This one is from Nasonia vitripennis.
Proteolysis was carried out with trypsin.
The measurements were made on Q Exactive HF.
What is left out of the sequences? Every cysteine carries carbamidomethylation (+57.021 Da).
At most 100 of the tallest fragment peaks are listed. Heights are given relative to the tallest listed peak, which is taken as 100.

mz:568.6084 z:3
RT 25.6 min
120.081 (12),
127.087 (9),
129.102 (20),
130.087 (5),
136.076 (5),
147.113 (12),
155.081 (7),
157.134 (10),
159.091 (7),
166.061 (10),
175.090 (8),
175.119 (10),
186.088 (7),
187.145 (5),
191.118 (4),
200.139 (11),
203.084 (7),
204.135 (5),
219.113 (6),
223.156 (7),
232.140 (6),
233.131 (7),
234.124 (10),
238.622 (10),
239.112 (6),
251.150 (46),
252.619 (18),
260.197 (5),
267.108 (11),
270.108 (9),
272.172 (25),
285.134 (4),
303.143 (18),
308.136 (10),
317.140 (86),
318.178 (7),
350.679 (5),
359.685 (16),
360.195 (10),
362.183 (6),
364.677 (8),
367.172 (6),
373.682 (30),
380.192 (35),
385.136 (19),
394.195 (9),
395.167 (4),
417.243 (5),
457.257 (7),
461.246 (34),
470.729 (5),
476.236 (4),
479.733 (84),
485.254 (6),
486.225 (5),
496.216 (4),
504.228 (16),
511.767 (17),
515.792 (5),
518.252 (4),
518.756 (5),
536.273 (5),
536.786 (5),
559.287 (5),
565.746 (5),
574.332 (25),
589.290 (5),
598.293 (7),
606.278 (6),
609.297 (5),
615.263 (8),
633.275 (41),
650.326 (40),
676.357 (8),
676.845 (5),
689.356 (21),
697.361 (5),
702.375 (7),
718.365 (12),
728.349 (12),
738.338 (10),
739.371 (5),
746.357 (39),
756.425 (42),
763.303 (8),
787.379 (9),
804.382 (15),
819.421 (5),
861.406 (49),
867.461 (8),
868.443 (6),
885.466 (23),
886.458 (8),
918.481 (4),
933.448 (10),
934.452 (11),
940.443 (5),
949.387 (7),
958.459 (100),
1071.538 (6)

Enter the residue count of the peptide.
Length: 15 residues.

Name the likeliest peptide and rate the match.
HTQHELPGDDLTQGR (confidence 0.99)

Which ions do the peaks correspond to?
PG-CO internal at 127.087; PG internal at 155.081; y(1) at 175.119; QG internal at 186.088; y(2) at 232.140; b(2) at 239.112; b(4)(2+) at 252.619; HE internal at 267.108; PGD internal at 270.108; b(5)-H2O(2+) at 308.136; b(5)(2+) at 317.140; y(3) at 360.195; HEL-H2O internal at 362.183; b(6)-H2O(2+) at 364.677; b(3) at 367.172; b(6)(2+) at 373.682; HEL internal at 380.192; PGDD internal at 385.136; QHE internal at 395.167; y(4) at 461.246; y(9)-H2O(2+) at 470.729; a(4) at 476.236; y(9)(2+) at 479.733; b(4)-H2O at 486.225; TQHE internal at 496.216; b(4) at 504.228; y(10)(2+) at 536.273; b(10)(2+) at 565.746; y(5) at 574.332; b(5)-H2O at 615.263; b(5) at 633.275; y(6) at 689.356; a(6) at 718.365; b(6)-H2O at 728.349; b(6) at 746.357; y(7) at 804.382; y(8) at 861.406; y(9)-H2O at 940.443; y(9) at 958.459; y(10) at 1071.538

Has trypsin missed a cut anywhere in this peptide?
No.

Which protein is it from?
Vitellogenin domain-containing protein (A0A7M7G105), residues 299 to 313 (other genes whose proteins hold it: 1).

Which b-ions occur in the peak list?
b2, b3, b4, b5, b6 and b10.